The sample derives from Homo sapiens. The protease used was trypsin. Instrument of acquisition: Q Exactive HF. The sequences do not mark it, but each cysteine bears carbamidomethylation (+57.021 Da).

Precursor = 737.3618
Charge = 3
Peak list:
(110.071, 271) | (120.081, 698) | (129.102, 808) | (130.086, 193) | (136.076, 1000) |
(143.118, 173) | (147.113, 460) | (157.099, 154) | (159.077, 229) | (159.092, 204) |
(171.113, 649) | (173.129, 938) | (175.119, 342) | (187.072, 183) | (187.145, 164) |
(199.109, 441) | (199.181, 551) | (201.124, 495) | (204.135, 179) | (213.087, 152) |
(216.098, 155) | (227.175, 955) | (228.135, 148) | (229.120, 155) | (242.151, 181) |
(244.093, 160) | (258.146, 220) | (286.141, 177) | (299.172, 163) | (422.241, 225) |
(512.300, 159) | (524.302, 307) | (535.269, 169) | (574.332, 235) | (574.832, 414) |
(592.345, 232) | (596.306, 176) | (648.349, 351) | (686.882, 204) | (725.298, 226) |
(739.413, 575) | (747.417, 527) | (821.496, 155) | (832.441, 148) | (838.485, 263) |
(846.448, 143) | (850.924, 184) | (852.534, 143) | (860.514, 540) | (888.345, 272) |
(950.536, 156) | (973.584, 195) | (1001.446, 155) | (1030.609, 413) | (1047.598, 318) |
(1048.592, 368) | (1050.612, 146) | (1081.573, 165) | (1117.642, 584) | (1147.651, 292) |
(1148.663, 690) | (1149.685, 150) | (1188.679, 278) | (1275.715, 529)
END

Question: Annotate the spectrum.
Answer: 136.076 = immonium Y, 129.102 = y1-H2O, 120.081 = immonium F, 739.413 = y6, 147.113 = y1, 888.345 = b7, 838.485 = y7, 592.345 = y5, 725.298 = b6, 422.241 = y3, 258.146 = y2-NH3, 130.086 = y1-NH3, 596.306 = y10-H2O²⁺, 1081.573 = y9, 1001.446 = b8

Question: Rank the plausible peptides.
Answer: GSEKYCYLQNEVFGLFQK
Reliability: high, 99%